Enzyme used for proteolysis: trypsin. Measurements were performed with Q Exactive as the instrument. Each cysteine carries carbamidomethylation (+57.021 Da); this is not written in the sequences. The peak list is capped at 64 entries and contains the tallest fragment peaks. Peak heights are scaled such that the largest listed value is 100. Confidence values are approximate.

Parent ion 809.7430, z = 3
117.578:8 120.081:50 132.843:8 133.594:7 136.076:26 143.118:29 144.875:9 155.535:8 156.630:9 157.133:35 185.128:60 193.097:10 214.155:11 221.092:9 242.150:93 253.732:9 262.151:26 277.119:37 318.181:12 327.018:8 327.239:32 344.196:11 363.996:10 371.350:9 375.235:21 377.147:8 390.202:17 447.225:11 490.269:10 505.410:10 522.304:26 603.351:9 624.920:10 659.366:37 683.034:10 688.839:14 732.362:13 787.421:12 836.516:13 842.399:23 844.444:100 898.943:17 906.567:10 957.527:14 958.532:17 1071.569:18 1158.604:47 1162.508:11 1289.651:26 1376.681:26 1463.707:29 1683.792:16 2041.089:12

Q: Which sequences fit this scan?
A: IAGIFELGYSSMSNIGQHFISR
Chance of being right: 0.99
Alternative assignments: none found

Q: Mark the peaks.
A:
m/z 262.151: y2
m/z 375.235: y3
m/z 522.304: y4
m/z 659.366: y5
m/z 787.421: y6
m/z 844.444: y7
m/z 957.527: y8
m/z 1071.569: y9
m/z 1158.604: y10
m/z 1289.651: y11
m/z 1376.681: y12
m/z 688.839: y12++
m/z 1463.707: y13
m/z 732.362: y13++
m/z 1683.792: y15
m/z 842.399: y15++
m/z 898.943: y16++
m/z 185.128: b2
m/z 242.150: b3
m/z 157.133: a2
m/z 214.155: a3
m/z 193.097: int GY-CO
m/z 221.092: int GY
m/z 277.119: int FE
m/z 318.181: int GIF
m/z 390.202: int IFE
m/z 447.225: int GIFE
m/z 120.081: Imm-F
m/z 136.076: Imm-Y
m/z 958.532: y8 isotope